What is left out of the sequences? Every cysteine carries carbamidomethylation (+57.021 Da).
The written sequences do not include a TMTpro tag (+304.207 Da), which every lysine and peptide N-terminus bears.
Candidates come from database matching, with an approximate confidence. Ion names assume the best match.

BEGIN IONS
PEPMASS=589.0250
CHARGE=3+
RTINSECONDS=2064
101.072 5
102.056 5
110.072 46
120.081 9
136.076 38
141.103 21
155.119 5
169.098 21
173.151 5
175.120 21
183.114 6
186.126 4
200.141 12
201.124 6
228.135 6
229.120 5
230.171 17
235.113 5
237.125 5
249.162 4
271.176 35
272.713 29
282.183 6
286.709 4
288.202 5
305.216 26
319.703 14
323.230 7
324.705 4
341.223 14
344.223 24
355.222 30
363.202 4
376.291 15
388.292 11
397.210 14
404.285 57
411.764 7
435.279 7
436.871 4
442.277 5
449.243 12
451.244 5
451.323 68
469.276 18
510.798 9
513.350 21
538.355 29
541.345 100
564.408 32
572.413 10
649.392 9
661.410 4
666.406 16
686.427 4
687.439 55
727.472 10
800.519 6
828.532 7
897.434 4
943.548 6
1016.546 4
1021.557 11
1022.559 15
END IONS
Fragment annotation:
ion	m/z
y(1) +K	451.323
y(2) +I	564.408
y(3) +Y	727.472
y(5) +DT	943.548
b(1) +V	404.285
b(2) +H	541.345
b(2)++	271.176
b(3)++ +P	319.703
b(4)++ +A	355.222
b(5)++ +L	411.764
b(6)++ +D	469.276
b(7)-H2O++	510.798
a(1)	376.291
a(2)	513.350
int PA-CO	141.103
int PA	169.098
int LD-CO	201.124
int LD	229.120
int PAL	282.183
int PALD	397.210
Imm-H	110.072
Imm-Y	136.076
whole tag	305.216
Possible peptides: {"VHPALDTYIK": "99%"}
Elemental formula: C70[13C]14H135N15[15N]4O21; Theoretical neutral mass: 1764.0431 Da; Mass error: +5.7 ppm; Cleavages seen: 9 of 9; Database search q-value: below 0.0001; Precursor neutral mass: 1764.053 Da; Residues the ladder does not order: none

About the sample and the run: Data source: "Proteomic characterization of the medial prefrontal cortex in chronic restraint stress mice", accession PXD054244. The sample originates from Mus musculus. The sample: material: medial prefrontal cortex. Digestion: trypsin. MS instrument: Orbitrap Fusion Lumos.